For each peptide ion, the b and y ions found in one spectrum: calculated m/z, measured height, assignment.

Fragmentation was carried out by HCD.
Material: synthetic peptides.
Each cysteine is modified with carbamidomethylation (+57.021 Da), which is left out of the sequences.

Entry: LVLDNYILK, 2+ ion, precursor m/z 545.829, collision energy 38
<pre>
147.113; 0.46 "y1",
213.160; 0.77 "b2",
260.197; 0.46 "y2",
373.281; 0.33 "y3",
536.344; 0.15 "y4",
650.387; 0.32 "y5",
765.414; 0.45 "y6",
878.498; 1.00 "y7",
977.567; 0.19 "y8"
</pre>

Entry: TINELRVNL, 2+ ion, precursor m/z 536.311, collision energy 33
<pre>
132.102; 0.02 "y1",
215.139; 0.14 "b2",
246.145; 0.01 "y2",
329.182; 0.02 "b3",
345.213; 0.01 "y3",
429.246; 0.01 "y7(2+)",
458.225; 0.01 "b4",
470.764; 0.01 "b8(2+)",
501.314; 0.06 "y4",
614.398; 0.19 "y5",
743.441; 0.12 "y6",
826.478; 0.01 "b7",
857.484; 1.00 "y7",
940.521; 0.02 "b8",
970.568; 0.02 "y8"
</pre>

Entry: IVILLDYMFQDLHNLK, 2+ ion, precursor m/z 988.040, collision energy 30
<pre>
147.113; 0.07 "y1",
213.160; 1.00 "b2",
260.197; 0.04 "y2",
326.244; 0.82 "b3",
374.240; 0.15 "y3",
439.328; 0.25 "b4",
511.299; 0.28 "y4",
552.412; 0.03 "b5",
624.383; 0.17 "y5",
667.439; 0.04 "b6",
739.410; 0.14 "y6",
867.468; 0.10 "y7",
1014.537; 0.22 "y8",
1145.577; 0.20 "y9",
1308.641; 0.17 "y10",
1423.667; 0.26 "y11",
1536.752; 0.14 "y12"
</pre>

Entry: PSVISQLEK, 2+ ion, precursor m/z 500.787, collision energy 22
<pre>
147.113; 0.16 "y1",
185.092; 0.68 "b2",
276.155; 0.09 "y2",
284.160; 0.50 "b3",
389.239; 0.06 "y3",
397.245; 0.30 "b4",
408.745; 0.04 "y7(2+)",
452.261; 0.01 "y8(2+)",
484.277; 0.04 "b5",
517.298; 0.10 "y4",
604.330; 0.83 "y5",
612.335; 0.06 "b6",
717.414; 0.99 "y6",
725.419; 0.06 "b7",
816.483; 1.00 "y7",
854.462; 0.12 "b8",
903.515; 0.95 "y8"
</pre>